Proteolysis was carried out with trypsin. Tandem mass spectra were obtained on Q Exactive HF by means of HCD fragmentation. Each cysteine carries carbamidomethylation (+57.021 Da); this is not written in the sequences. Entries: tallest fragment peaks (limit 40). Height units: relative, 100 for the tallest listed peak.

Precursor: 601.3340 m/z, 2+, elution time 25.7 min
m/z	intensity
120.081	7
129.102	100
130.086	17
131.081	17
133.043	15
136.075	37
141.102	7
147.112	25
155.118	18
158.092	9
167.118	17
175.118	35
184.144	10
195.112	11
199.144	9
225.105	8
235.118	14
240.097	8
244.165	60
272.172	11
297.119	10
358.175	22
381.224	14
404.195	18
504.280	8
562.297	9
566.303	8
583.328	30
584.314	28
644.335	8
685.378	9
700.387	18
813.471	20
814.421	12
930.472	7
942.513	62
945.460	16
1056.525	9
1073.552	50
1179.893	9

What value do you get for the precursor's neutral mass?
1200.653 Da, obtained as 2 × (m/z − 1.00728).

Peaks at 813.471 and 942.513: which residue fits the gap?
Gap: 129.042 | Match: glutamate (E) | Residue mass: 129.043

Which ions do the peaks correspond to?
* 147.112 = y1
* 381.224 = y3
* 700.387 = y5
* 813.471 = y6
* 942.513 = y7
* 1073.552 = y8
* 129.102 = y1-H2O
* 130.086 = y1-NH3
* 1056.525 = y8-NH3
* 562.297 = int EIYR
* 136.075 = Y immonium

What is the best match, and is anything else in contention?
KMEIYRPHK
Posterior probability: 0.90
Lower-ranked matches: -

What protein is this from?
Histone deacetylase 1 (HDAC1, Q13547), residues 50 to 58; the same sequence is also encoded elsewhere (other genes: 1).